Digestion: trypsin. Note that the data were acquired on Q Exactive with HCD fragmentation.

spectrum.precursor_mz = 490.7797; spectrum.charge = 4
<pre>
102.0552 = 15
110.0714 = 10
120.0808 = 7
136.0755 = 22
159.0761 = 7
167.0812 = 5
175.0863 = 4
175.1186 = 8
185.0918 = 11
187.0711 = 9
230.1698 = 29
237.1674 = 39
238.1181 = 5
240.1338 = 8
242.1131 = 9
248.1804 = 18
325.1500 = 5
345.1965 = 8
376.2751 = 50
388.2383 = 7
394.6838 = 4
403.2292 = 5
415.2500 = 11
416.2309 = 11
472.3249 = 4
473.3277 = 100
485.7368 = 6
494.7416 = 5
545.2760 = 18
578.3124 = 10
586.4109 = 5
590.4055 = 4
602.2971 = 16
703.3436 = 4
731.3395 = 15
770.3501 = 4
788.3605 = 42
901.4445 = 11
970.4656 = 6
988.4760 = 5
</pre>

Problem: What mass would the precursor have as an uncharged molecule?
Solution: Using (m/z − 1.00728) × 4, the mass is 1959.090 Da.

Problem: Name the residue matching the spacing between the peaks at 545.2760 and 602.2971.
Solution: A residue mass of 57.0215, that of glycine (G), matches the observed gap of 57.0211.

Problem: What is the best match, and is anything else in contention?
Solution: [TMT6plex]-DAEGEGLSATTLLPK[TMT6plex] [99%]

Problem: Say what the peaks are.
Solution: 102.0552 is imm(E), 159.0761 is SA internal, 187.0711 is EG internal, 230.1698 is whole tag, 237.1674 is y2(2+), 345.1965 is b1, 376.2751 is y1, 388.2383 is a2, 416.2309 is b2, 473.3277 is y2, 545.2760 is b3, 586.4109 is y3, 602.2971 is b4, 703.3436 is a5, 731.3395 is b5, 770.3501 is b6-H2O, 788.3605 is b6, 901.4445 is b7, 970.4656 is b8-H2O, 988.4760 is b8

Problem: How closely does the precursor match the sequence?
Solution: The calculated m/z is 490.7805, so the error is -1.7 ppm.

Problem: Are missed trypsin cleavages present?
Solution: None were missed.